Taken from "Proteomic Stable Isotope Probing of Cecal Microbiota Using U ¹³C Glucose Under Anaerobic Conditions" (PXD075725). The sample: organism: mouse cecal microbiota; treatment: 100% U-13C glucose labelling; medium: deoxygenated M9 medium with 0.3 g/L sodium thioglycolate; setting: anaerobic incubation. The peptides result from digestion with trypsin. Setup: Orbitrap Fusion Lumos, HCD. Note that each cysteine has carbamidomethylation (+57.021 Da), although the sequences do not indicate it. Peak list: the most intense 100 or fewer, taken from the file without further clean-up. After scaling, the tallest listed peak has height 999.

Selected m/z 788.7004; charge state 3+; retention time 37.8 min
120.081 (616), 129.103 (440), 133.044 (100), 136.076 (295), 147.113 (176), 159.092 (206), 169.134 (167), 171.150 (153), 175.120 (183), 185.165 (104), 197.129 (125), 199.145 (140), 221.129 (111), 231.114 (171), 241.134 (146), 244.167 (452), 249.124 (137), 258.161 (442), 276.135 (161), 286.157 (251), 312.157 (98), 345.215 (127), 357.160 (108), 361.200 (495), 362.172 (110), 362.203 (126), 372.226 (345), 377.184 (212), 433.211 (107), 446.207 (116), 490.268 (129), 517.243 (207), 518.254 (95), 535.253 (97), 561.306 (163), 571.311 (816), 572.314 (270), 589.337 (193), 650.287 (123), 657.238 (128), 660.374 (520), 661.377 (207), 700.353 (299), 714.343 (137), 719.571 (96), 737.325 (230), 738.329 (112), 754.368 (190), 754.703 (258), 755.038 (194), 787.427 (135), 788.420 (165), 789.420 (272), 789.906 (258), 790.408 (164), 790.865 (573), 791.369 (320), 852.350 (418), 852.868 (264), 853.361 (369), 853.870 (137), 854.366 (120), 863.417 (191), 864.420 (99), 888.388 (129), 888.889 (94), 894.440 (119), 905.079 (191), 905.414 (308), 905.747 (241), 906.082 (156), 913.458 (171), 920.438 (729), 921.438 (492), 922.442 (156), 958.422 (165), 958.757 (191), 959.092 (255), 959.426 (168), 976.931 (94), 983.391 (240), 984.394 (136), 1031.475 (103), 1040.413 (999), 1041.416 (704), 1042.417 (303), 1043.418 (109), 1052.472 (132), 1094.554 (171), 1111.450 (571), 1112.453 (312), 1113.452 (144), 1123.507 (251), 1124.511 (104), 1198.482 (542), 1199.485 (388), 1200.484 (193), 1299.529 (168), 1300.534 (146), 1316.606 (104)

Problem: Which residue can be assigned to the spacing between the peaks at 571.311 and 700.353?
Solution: A gap of 129.042 fits glutamate (E), residue mass 129.043.

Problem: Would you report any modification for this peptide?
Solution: No, none.

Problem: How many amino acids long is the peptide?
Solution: Peptide length = 21 residues.

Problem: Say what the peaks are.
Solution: 147.11: y1 +K | 244.17: y2 +P | 345.22: y3 +T | 571.31: y5 +PE | 286.16: y5^2 | 700.35: y6 +E | 863.42: y7 +Y | 920.44: y8 +G | 852.87: y15^2 | 888.39: y16^2 +A | 490.27: b4 | 589.34: b5 +V | 660.37: b6 +A | 1316.61: b12 | 129.10: y1-H2O | 1031.48: y9-NH3 | 650.29: b12-NH3^2 | 312.16: internal PVD | 362.17: internal DFV | 433.21: internal DFVA | 657.24: internal PVDDDD | 120.08: immonium F | 136.08: immonium Y | 572.31: y5 M+1 | 661.38: b6 M+1 | 864.42: y7 M+1 | 888.89: y16^2 M+1 | 921.44: y8 M+1 | 922.44: y8 M+2

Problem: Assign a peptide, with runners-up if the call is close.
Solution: VKDFVAPVDDDDQGYEPETPK
How sure: 99%

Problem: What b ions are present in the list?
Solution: b4, b5, b6 and b12.

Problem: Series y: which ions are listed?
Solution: y1, y2, y3, y5, y6, y7, y8, y15 and y16.

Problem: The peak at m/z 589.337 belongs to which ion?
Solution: The ion b5 gives the peak at m/z 589.337; it corresponds to the first 5 residues (VKDFV), charge 1+.

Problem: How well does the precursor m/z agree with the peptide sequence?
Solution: m/z (calc) = 788.7008; error = -0.5 ppm.